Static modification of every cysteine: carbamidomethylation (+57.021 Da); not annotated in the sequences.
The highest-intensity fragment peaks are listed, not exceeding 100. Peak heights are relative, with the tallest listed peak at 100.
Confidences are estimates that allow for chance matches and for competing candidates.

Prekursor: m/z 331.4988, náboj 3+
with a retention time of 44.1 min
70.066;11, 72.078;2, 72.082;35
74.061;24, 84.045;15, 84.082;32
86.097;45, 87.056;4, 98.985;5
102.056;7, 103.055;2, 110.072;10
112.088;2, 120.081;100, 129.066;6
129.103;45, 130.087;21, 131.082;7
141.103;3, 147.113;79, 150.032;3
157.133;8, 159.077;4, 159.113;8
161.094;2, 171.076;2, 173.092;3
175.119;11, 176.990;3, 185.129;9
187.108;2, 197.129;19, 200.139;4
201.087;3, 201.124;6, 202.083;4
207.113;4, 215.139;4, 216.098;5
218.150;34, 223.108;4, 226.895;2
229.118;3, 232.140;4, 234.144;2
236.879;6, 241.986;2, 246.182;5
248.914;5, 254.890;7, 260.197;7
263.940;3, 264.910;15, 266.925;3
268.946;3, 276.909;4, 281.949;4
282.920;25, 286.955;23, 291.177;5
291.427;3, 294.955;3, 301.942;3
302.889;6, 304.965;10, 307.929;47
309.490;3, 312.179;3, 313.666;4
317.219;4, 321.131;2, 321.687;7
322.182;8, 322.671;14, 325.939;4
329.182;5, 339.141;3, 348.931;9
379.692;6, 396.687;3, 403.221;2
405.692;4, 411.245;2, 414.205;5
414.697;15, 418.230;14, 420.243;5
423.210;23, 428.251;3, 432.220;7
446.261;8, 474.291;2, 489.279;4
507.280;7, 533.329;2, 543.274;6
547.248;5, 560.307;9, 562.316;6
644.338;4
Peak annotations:
147.11,y1
74.06,y1^2+
246.18,y2
420.24,y4
507.28,y5
644.34,y6
322.67,y6^2+
379.69,y7^2+
423.21,y8^2+
129.10,y1-H2O
130.09,y1-NH3
403.22,y4-NH3
313.67,y6-H2O^2+
414.21,y8-H2O^2+
414.70,y8-NH3^2+
207.11,a2
321.13,SNH-H2O internal
339.14,SNH internal
72.08,imm(V)
84.08,imm(K-NH3)
87.06,imm(N)
110.07,imm(H)
120.08,imm(F)
ID: FSNHSSSVK (almost certain)
Modifications: none | Calculated monoisotopic mass: 991.4723 Da | Share of listed intensity explained: 45% | Bonds covered: 7 of 8 | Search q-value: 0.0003 | Species: Saccharomyces cerevisiae

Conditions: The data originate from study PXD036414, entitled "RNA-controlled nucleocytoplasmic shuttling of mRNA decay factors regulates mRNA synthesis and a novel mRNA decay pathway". Taxon: Saccharomyces cerevisiae. Digestion was done with trypsin. The measurements used Q Exactive as the mass spectrometer and HCD for fragmentation.